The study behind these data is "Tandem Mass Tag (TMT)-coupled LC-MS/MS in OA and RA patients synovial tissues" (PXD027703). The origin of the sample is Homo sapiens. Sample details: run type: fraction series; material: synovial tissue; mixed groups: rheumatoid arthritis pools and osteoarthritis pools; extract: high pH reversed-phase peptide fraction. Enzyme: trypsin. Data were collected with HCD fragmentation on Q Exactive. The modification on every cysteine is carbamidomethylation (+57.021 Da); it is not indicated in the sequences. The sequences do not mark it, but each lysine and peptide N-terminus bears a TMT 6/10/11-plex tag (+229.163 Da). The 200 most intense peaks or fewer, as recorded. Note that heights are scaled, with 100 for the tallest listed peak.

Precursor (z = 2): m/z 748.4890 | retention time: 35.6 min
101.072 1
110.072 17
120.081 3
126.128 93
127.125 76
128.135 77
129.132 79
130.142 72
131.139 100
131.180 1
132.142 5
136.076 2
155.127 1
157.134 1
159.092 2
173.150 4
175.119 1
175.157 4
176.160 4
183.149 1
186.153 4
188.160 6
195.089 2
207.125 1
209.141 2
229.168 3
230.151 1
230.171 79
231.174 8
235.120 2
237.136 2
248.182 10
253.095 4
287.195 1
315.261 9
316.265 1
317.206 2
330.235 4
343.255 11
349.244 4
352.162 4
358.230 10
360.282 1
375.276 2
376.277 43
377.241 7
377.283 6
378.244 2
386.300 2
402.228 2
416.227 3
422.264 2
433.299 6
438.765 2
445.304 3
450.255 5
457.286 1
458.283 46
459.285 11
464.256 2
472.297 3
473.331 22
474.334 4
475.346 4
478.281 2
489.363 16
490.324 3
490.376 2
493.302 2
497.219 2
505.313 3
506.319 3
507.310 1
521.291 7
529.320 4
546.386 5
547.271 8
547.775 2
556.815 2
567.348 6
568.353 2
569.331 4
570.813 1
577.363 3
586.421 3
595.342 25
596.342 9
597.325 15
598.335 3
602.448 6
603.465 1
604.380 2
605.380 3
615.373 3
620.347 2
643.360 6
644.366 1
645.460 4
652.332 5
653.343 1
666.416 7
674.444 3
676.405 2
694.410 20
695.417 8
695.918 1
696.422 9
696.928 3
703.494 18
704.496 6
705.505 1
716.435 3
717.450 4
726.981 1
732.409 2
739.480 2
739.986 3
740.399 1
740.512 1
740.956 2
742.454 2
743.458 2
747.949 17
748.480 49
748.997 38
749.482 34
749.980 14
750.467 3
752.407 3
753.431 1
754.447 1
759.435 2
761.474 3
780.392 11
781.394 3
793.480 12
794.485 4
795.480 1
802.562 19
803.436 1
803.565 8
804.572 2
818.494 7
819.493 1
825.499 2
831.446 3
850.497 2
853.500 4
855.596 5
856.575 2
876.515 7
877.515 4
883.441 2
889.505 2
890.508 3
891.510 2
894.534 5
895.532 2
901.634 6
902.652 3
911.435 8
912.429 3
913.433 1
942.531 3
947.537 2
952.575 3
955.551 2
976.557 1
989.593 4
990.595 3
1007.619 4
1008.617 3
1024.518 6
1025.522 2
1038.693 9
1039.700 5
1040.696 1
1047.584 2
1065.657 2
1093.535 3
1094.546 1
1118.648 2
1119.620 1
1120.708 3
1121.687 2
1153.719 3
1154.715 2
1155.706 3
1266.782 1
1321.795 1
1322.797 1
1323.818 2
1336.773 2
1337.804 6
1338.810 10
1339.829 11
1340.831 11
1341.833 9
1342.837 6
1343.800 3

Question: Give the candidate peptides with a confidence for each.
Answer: LDHVVTIIK - almost certain

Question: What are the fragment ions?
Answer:
ion	m/z
y1	376.277
y2	489.363
y3	602.448
y4	703.494
y5	802.562
y6	901.634
y7	1038.693
y8	1153.719
y8^2	577.363
b1	343.255
b2	458.283
b3	595.342
b4	694.410
b5	793.480
b6	894.534
b7	1007.619
b4-18	676.405
b6-18	876.515
b6-18^2	438.765
b7-18	989.593
a1	315.261
a3	567.348
a4	666.416
prec-18^2	739.480
int(DHV)	352.162
H immonium	110.072
whole tag	230.171
reporter ion	126.128
reporter ion	127.125
reporter ion	128.135
reporter ion	129.132
reporter ion	130.142
reporter ion	131.139
reporter ion 13C	132.142
whole tag 13C	231.174
a1 13C	316.265
y1 13C	377.283
b2 13C	459.285
a3 13C	568.353
b3 13C	596.342
b4 13C	695.417
y4 13C	704.496
y4 13C2	705.505
prec-18^2 13C	739.986
b5 13C	794.485
y5 13C	803.565
y5 13C2	804.572
b6-18 13C	877.515
b6 13C	895.532
b7-18 13C	990.595
b7 13C	1008.617
y7 13C	1039.700
y7 13C2	1040.696
y8 13C	1154.715
Apparently also in the isolation window: LEGNPIVLGK (2+), giving y2 433.299, b2 472.297, b3 529.320, y3 546.386, b4 643.360, b6 853.500, y6 855.596, b7 952.575, b8 1065.657, y9 1155.706